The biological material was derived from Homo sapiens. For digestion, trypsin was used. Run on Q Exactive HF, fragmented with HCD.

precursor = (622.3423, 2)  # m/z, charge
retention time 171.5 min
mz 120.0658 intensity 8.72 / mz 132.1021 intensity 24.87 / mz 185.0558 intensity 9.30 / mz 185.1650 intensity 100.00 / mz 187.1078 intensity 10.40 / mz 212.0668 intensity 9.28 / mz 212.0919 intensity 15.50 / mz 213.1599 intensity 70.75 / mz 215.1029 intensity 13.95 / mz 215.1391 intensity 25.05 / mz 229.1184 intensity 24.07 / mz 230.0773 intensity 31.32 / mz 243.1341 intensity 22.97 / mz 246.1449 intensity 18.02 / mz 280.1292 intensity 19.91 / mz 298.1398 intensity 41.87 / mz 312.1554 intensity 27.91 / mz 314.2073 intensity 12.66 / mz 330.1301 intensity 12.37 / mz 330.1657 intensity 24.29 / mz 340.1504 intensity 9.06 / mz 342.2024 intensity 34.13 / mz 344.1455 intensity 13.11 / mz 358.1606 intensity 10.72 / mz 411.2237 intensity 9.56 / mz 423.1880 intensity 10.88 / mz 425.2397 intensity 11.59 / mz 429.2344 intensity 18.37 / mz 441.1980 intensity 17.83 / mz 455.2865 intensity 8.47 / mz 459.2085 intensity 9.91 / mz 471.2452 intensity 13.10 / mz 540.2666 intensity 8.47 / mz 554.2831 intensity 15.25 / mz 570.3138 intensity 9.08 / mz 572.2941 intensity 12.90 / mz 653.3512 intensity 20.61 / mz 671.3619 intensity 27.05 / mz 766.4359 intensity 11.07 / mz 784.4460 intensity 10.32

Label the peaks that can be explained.
y1 +L: 132.1021
y2 +N: 246.1449
b2 +VL: 213.1599
b3 +E: 342.2024
b4 +L: 455.2865
b5 +D: 570.3138
b6 +T: 671.3619
b7 +L: 784.4460
y2-NH3: 229.1184
y3-NH3: 344.1455
b6-H2O: 653.3512
b7-H2O: 766.4359
a2: 185.1650
a3: 314.2073
int. VD-CO: 187.1078
int. VD: 215.1029
int. TL: 215.1391
int. DN: 230.0773
int. LE: 243.1341
int. LDT-H2O: 312.1554
int. LDT: 330.1657
int. ELD-H2O: 340.1504
int. ELD: 358.1606
int. DTLV: 429.2344
int. ELDT: 459.2085
int. LELD: 471.2452

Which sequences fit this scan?
VLELDTLVDNL (0.99)

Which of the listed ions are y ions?
y1 and y2.

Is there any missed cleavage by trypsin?
Count: 0.

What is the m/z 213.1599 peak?
The annotation at m/z 213.1599 is b2, which stands for the first 2 residues (VL), charge 1+.

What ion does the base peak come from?
The peak at m/z 185.1650 is a2: the first 2 residues (VL), charge 1+, minus CO.